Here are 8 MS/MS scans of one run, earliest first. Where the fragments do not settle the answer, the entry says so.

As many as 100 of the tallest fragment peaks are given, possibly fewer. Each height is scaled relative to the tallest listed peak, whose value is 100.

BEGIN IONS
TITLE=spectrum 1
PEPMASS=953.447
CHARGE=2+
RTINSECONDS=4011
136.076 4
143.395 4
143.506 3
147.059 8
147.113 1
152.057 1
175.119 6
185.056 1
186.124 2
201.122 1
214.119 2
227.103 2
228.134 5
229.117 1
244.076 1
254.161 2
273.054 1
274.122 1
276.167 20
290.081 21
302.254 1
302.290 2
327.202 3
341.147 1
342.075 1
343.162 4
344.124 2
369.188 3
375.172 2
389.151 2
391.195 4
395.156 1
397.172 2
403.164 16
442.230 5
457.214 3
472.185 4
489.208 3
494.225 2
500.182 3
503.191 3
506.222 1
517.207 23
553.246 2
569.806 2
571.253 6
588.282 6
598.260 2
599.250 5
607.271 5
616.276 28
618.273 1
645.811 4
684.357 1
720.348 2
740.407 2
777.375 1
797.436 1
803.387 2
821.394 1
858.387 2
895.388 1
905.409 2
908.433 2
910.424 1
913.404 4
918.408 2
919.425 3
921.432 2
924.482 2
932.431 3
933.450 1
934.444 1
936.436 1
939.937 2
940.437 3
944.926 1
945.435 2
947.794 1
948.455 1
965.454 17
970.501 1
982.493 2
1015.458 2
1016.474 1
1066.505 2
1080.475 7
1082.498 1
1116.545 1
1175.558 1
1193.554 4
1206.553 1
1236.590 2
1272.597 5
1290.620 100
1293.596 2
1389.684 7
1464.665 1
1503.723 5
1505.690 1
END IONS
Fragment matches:
175.119 → y1
276.167 → y2
391.195 → y3
506.222 → y4
607.271 → y5
720.348 → y6
821.394 → y7
908.433 → y8
965.454 → y9
1080.475 → y10
1193.554 → y11
1290.620 → y12
645.811 → y12^2+
1389.684 → y13
1503.723 → y14
290.081 → b2
403.164 → b3
517.207 → b4
616.276 → b5
803.387 → y7-18
1175.558 → y11-18
588.282 → y11-18^2+
1272.597 → y12-18
500.182 → b4-17
598.260 → b5-18
599.250 → b5-17
147.059 → a1
375.172 → a3
944.926 → prec-17^2+
186.124 → NV-28 internal
201.122 → DL-28 internal
214.119 → NV internal
228.134 → LN internal
229.117 → DL internal
327.202 → LNV internal
343.162 → DLN internal
442.230 → DLNV internal
945.435 → prec-17^2+ iso1
Likeliest peptide: C[+71.0371]DLNVPLDGSTITDDTR
Confidence in the match: medium

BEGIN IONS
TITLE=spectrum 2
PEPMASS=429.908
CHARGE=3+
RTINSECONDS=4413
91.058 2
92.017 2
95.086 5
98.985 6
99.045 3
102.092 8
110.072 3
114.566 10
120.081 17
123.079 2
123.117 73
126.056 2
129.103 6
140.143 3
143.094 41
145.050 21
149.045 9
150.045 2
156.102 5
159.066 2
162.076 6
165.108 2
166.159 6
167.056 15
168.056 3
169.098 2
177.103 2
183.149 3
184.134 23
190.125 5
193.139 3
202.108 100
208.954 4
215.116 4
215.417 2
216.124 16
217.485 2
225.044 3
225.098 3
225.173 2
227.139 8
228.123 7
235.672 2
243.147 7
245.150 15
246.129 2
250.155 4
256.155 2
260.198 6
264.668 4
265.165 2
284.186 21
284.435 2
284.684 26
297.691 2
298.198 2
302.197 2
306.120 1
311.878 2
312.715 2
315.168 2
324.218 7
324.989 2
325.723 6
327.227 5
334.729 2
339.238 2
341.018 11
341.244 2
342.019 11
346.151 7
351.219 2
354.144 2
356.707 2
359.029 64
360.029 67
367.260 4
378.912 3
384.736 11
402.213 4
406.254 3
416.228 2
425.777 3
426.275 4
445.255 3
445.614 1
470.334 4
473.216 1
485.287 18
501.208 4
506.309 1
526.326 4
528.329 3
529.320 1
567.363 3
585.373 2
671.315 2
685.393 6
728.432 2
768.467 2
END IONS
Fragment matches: -
Likeliest peptide: unidentified

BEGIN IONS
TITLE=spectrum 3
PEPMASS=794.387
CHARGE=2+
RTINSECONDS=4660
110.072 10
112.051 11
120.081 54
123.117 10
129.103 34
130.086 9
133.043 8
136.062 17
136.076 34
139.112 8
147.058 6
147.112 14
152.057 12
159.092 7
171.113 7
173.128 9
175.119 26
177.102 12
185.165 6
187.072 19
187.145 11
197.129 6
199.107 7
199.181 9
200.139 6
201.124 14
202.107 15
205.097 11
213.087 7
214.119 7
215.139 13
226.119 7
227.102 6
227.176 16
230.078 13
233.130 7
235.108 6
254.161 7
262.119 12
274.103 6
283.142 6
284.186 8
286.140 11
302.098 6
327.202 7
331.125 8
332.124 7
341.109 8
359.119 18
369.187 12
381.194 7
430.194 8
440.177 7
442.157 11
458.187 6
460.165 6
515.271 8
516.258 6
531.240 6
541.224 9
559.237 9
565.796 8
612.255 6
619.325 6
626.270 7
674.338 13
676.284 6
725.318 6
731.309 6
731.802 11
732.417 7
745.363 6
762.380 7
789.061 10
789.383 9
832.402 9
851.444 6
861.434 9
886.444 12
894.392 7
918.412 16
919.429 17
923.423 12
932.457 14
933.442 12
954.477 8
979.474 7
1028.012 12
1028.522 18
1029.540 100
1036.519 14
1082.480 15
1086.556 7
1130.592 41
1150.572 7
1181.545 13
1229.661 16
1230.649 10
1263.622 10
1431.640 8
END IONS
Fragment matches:
175.119 → y1
619.325 → y5
732.417 → y6
1029.540 → y9
515.271 → y9^2+
1130.592 → y10
565.796 → y10^2+
1229.661 → y11
230.078 → b3
359.119 → b4
458.187 → b5
559.237 → b6
341.109 → b4-18
440.177 → b5-18
541.224 → b6-18
331.125 → a4
430.194 → a5
531.240 → a6
286.140 → GEV internal
302.098 → DGE internal
Likeliest peptide: GDGEVTPAELAEIMR
Confidence in the match: high

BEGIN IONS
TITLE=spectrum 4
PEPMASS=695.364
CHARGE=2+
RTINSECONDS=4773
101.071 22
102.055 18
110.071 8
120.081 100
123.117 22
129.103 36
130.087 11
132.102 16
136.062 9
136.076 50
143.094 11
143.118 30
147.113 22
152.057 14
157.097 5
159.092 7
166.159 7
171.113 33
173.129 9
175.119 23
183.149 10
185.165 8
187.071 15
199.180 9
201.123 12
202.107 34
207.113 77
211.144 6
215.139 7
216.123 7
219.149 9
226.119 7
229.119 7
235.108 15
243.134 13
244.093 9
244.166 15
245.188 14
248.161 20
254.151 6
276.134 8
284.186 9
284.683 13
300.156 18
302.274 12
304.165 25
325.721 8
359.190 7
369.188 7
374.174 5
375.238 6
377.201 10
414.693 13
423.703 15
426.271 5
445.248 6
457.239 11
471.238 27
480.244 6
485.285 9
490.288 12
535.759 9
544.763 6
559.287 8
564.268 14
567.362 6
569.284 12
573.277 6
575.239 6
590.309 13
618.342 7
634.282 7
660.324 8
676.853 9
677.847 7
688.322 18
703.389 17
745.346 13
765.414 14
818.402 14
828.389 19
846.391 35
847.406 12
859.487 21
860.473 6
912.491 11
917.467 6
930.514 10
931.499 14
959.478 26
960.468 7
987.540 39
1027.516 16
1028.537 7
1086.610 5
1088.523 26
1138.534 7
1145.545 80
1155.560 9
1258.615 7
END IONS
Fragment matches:
132.102 → y1
245.188 → y2
575.239 → b5
688.322 → b6
745.346 → b7
846.391 → b8
423.703 → b8^2+
959.478 → b9
480.244 → b9^2+
1088.523 → b10
544.763 → b10^2+
1145.545 → b11
573.277 → b11^2+
1258.615 → b12
828.389 → b8-18
414.693 → b8-18^2+
471.238 → b9-18^2+
535.759 → b10-18^2+
564.268 → b11-18^2+
818.402 → a8
300.156 → IEG internal
359.190 → SLGT internal
102.055 → imm. E
Likeliest peptide: REDSSLGTIEGLL
Confidence in the match: high

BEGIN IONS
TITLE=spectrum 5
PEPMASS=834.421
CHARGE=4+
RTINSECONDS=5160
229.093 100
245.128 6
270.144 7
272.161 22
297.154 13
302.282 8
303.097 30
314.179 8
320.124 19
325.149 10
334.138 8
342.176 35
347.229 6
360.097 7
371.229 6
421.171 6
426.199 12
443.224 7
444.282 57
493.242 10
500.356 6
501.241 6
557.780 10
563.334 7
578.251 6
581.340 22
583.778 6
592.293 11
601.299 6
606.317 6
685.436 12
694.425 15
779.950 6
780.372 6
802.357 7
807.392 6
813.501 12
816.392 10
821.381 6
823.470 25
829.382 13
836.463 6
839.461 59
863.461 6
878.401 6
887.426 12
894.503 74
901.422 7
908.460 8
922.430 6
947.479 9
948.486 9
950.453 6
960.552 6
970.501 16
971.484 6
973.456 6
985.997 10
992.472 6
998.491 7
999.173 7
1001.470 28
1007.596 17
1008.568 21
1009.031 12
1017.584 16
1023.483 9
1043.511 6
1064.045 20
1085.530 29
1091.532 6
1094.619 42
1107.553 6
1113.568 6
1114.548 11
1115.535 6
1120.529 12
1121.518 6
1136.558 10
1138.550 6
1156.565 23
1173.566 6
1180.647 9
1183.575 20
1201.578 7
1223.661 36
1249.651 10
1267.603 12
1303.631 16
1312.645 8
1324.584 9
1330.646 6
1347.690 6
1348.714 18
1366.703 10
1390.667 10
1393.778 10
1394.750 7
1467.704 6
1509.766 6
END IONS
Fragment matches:
347.229 → y3
444.282 → y4
581.340 → y5
694.425 → y6
823.470 → y7
894.503 → y8
1007.596 → y9
1094.619 → y10
1223.661 → y11
1393.778 → y13
985.997 → y18^2+
229.093 → b2
342.176 → b3
443.224 → b4
1121.518 → b10
1120.529 → b20^2+
563.334 → y5-18
325.149 → b3-17
426.199 → b4-17
973.456 → b9-17
314.179 → a3
272.161 → ITG internal
371.229 → TGLV internal
Likeliest peptide: NNITGLVDYMKNPTTYDGLESIAEIHPSIK isolated at M+1
Confidence in the match: medium
Runners-up: NNITGLVDYMKN[+0.9840]PTTYDGLESIAEIHPSIK (very low)

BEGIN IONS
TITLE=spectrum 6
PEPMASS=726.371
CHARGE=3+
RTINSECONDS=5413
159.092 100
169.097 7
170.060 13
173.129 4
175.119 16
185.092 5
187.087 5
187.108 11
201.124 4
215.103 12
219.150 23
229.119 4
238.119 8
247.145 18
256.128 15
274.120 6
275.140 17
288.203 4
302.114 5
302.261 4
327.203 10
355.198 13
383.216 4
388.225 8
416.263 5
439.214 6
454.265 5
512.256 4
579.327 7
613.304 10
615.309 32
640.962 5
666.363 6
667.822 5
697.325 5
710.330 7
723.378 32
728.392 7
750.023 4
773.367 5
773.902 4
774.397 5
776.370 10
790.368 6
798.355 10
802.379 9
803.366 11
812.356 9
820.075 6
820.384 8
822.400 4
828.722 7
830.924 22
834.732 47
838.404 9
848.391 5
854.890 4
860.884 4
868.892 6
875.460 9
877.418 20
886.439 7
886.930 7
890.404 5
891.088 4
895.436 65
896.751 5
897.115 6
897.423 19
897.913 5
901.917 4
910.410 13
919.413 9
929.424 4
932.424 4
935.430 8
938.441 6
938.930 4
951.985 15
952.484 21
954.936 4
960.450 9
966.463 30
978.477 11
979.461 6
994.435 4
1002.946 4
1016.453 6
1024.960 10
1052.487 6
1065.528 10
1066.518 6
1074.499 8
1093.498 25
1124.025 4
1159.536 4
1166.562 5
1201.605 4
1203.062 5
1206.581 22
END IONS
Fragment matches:
175.119 → y1
383.216 → y3
512.256 → y4
613.304 → y5
776.370 → y6
877.418 → y7
439.214 → y7^2+
667.822 → y11^2+
773.902 → y13^2+
830.924 → y14^2+
895.436 → y15^2+
951.985 → y16^2+
275.140 → b2
388.225 → b3
1201.605 → b10
966.463 → b16^2+
822.400 → y14-17^2+
886.439 → y15-18^2+
886.930 → y15-17^2+
774.397 → b13-17^2+
247.145 → a2
327.203 → NVI internal
952.484 → y16^2+ iso1
Likeliest peptide: [+27.9949]-VFLENVIRDSVTYTEHAR
Confidence in the match: medium

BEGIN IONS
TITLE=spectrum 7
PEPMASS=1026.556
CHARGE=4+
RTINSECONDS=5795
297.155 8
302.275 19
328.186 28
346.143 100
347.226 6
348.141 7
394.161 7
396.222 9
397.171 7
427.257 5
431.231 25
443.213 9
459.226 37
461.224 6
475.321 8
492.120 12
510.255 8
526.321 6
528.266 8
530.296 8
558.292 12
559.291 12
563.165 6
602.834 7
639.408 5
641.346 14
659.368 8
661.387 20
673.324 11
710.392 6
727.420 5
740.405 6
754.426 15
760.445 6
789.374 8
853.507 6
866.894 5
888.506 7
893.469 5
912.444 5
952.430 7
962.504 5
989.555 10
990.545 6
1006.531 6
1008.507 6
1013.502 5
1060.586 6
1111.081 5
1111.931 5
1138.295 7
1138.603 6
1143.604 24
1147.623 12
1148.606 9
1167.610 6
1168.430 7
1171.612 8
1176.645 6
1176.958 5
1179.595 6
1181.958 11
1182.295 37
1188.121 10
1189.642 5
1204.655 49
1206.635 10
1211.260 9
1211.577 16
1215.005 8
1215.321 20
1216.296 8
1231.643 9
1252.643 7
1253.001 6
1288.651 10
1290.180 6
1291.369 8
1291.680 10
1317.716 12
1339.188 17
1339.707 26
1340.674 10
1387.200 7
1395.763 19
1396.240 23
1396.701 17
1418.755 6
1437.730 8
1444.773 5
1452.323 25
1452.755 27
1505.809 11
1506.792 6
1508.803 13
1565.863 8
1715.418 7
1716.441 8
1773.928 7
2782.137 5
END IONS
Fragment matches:
347.226 → y3
475.321 → y4
661.387 → y6
760.445 → y7
888.506 → y8
989.555 → y9
1060.586 → y10
1147.623 → y11
1204.655 → y12
602.834 → y12^2+
1317.716 → y13
659.368 → y13^2+
1418.755 → y14
1505.809 → y15
1188.121 → y23^2+
1231.643 → y24^2+
1288.651 → y25^2+
1339.188 → y26^2+
1395.763 → y27^2+
1508.803 → y29^2+
1143.604 → y33^3+
1181.958 → y34^3+
1215.005 → y35^3+
346.143 → b3
459.226 → b4
558.292 → b5
673.324 → b6
1179.595 → y23-17^2+
1387.200 → y27-17^2+
1290.180 → b24-17^2+
431.231 → a4
530.296 → a5
328.186 → VDL internal
443.213 → DLVD internal
526.321 → PTTLI internal
639.408 → PTTLIL internal
559.291 → b5 iso1
1182.295 → y34^3+ iso1
Likeliest peptide: MVDLVDPTTLILLTNSPVKSDTELSTLGSATQVGEKLSK isolated at M+2
Confidence in the match: high

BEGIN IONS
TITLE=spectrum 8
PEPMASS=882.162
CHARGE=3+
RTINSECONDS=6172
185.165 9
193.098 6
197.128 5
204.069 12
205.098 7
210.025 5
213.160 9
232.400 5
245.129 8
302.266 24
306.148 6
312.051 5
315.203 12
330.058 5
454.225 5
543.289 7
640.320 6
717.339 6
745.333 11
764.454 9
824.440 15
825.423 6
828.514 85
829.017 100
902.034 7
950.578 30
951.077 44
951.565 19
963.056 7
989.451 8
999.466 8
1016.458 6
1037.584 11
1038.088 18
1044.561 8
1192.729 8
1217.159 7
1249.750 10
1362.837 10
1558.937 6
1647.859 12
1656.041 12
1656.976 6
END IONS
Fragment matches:
315.203 → y3
1192.729 → y11
1249.750 → y12
1362.837 → y13
1558.937 → y15
1656.041 → y16
828.514 → y16^2+
902.034 → y17^2+
950.578 → y18^2+
1037.584 → y19^2+
213.160 → b2
745.333 → b6
989.451 → b8
1044.561 → b19^2+
185.165 → a2
717.339 → a6
829.017 → y16^2+ iso1
951.077 → y18^2+ iso1
1038.088 → y19^2+ iso1
Likeliest peptide: LVGDWC[+71.0371]PFPPVLGPLVLGRLEPAK
Confidence in the match: low

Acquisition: Origin (species): Ectocarpus siliculosus. Experimental condition: strain: Ec32; material: histones from isolated nuclei; extract: acid-extracted histones, SDS-PAGE gel band, protease digest. Proteolysis: trypsin. Measured on Q Exactive HF-X (HCD).